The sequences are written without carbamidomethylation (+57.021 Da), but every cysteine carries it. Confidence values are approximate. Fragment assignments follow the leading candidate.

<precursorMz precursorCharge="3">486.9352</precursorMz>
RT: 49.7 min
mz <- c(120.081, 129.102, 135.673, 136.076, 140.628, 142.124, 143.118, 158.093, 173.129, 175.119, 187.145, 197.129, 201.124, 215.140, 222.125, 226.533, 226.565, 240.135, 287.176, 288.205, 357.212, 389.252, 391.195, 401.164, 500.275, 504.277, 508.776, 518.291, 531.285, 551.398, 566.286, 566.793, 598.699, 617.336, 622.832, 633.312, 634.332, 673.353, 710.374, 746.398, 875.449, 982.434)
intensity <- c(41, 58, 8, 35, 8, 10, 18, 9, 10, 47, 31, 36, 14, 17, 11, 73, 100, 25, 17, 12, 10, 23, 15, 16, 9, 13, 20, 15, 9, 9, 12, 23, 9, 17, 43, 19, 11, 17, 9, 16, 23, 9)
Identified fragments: 175.119: y1 | 622.832: y10^2+ | 197.129: b2-H2O | 187.145: a2 | 508.776: y8^2+ | 673.353: y11^2+ | 215.140: b2 | 287.176: y4^2+ | 288.205: y2 | 566.286: y9^2+ | 634.332: b11-NH3^2+ | 158.093: y1-NH3
Best match: ITLDNTLDERLR
Assignment confidence: 99%
Chemical formula: C61H107N19O22
Calculated monoisotopic mass: 1457.7838 Da
Precursor mass error: -0.0 ppm
Explained intensity: 29%
Bonds covered: 7 of 11
Neutral mass: 1457.784 Da
Order not shown by the fragments: N5-D8, E9-R10

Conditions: Sample organism: Fomitopsis pinicola. The digesting enzyme was trypsin. The instrument was Orbitrap Exploris 480.